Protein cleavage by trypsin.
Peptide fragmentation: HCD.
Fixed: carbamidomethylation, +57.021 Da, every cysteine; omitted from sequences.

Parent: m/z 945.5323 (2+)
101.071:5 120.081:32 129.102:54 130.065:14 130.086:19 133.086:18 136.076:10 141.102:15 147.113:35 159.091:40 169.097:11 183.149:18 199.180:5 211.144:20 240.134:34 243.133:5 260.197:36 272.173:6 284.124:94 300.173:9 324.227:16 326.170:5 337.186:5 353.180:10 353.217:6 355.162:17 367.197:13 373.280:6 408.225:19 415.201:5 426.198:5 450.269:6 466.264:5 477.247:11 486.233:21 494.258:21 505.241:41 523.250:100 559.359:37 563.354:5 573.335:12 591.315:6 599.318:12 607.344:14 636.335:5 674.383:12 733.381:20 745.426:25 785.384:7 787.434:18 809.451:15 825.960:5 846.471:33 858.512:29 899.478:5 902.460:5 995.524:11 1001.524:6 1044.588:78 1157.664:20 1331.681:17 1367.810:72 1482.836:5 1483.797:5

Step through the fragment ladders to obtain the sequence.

The uncharged mass of the precursor at m/z 945.5323 (2+) is 1889.050 Da.

y-ion series, C-terminus onward, starting at 19.018 (water plus a proton):
y1 147.113: +128.095 = K
y2 260.197: +113.084 = L/I
y3 373.280: +113.083 = L/I
y4 559.359: +186.079 = W
y5 674.383: +115.024 = D
y6 745.426: +71.043 = A
y7 858.512: +113.086 = L/I
y8 1044.588: +186.076 = W
y9 1157.664: +113.076 = L/I
y11 1367.810: +210.146 = a mass that would fit L/I + P
y12 1482.836: +115.026 = D
Last y ion to MH+: 407.22 = a stretch that the mass alone does not identify

b series, read from the N-terminus, beginning at a proton (1.007):
b ion 240.134: +239.127 = a stretch that the mass alone does not identify
b ion 337.186: +97.052 = P
b ion 408.225: +71.039 = A
b ion 523.250: +115.025 = D
b ion 733.381: +210.131 = a mass that would fit L/I + P
b ion 846.471: +113.090 = L/I
b ion 1331.681: +485.210 = a stretch that the mass alone does not identify

Result: [gap 239.127]PAD[gap 210.131]LWLADWLLK, incomplete where a mass is shown. Leu and Ile weigh the same, so both are written L.

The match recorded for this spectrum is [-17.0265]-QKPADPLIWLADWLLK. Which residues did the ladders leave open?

The gap of 239.127 is [-17.0265]-QK, calculated 239.127.
The gap of 210.131 is PL, calculated 210.137.
Whole peptide: calculated 1889.045 Da, measured 1889.050.

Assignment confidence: almost certain, 99%
Ions assigned: 101.071 is Q immonium; 129.102 is y1-H2O; 130.086 is y1-NH3; 141.102 is PA-CO internal; 147.113 is y1; 159.091 is W immonium; 169.097 is PA internal; 183.149 is PL-CO internal; 211.144 is PL internal; 240.134 is b2; 260.197 is y2; 272.173 is IW-CO internal; 284.124 is PAD internal; 300.173 is IW internal; 324.227 is PLI internal; 326.170 is DPL internal; 337.186 is b3; 373.280 is y3; 408.225 is b4; 486.233 is WLAD internal; 494.258 is PADPL internal; 505.241 is b5-H2O; 523.250 is b5; 559.359 is y4; 607.344 is PADPLI internal; 674.383 is y5; 733.381 is b7; 745.426 is y6; 825.960 is y14(2+); 846.471 is b8; 858.512 is y7; 1044.588 is y8; 1157.664 is y9; 1331.681 is b12; 1367.810 is y11; 1482.836 is y12